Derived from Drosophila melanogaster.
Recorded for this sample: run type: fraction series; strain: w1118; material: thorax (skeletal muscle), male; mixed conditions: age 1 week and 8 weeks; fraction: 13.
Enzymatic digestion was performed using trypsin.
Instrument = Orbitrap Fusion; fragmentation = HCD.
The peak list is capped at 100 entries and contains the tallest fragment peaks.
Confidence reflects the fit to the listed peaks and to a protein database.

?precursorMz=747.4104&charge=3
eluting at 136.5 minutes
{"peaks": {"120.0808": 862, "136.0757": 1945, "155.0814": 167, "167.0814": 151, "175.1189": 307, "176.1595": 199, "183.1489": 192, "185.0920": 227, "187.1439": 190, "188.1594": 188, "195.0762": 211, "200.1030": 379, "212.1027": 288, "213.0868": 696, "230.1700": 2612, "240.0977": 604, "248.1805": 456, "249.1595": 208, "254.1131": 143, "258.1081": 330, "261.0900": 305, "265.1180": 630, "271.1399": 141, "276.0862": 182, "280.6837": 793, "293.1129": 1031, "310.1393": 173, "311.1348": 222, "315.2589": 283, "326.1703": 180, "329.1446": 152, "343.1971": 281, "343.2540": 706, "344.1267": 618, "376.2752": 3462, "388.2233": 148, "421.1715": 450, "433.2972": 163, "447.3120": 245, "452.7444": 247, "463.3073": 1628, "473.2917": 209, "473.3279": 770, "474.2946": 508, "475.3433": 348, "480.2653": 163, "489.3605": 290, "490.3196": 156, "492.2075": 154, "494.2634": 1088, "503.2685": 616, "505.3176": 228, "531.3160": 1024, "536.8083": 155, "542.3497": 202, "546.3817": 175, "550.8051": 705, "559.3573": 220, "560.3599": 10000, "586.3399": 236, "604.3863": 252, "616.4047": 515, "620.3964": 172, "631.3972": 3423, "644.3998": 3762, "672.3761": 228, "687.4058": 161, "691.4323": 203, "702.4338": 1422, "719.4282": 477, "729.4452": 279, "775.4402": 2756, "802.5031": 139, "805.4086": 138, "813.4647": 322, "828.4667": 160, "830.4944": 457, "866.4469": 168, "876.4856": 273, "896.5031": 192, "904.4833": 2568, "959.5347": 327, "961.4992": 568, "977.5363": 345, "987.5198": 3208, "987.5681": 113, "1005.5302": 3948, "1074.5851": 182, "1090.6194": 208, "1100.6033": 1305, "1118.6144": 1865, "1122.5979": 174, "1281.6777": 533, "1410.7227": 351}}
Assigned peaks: 376.2752 [y1 +K(tmt)]; 463.3073 [y2 +S]; 560.3599 [y3 +P]; 280.6837 [y3(2+)]; 631.3972 [y4 +A]; 702.4338 [y5 +A]; 830.4944 [y6 +Q]; 959.5347 [y7 +E]; 1122.5979 [y8 +Y]; 343.2540 [b1 +(tmt)-L]; 474.2946 [b2 +M]; 531.3160 [b3 +G]; 644.3998 [b4 +I]; 775.4402 [b5 +M]; 904.4833 [b6 +E]; 1005.5302 [b7 +T]; 1118.6144 [b8 +I]; 1281.6777 [b9 +Y]; 1410.7227 [b10 +E]; 542.3497 [y3-H2O]; 813.4647 [y6-NH3]; 987.5198 [b7-H2O]; 1100.6033 [b8-H2O]; 315.2589 [a1]; 616.4047 [a4]; 876.4856 [a6]; 977.5363 [a7]; 1090.6194 [a8]; 167.0814 [internal PS-H2O]; 185.0920 [internal PS]; 200.1030 [internal QA]; 240.0977 [internal EQ-H2O]; 258.1081 [internal EQ]; 261.0900 [internal ME]; 265.1180 [internal YE-CO]; 271.1399 [internal QAA]; 293.1129 [internal YE]; 311.1348 [internal EQA-H2O]; 329.1446 [internal EQA]; 421.1715 [internal YEQ]; 492.2075 [internal YEQA]; 136.0757 [immonium Y]; 230.1700 [cleaved tag]
Matches:
#1 (tmt)-LMGIMETIYEQAAPSK(tmt) (confidence 0.99)
Theoretical neutral mass: 2239.1998 Da
Bond coverage: 15 of 15
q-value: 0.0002
From protein: IP21282p (CG14398, Q59DY1)
Precursor neutral mass: 2239.209 Da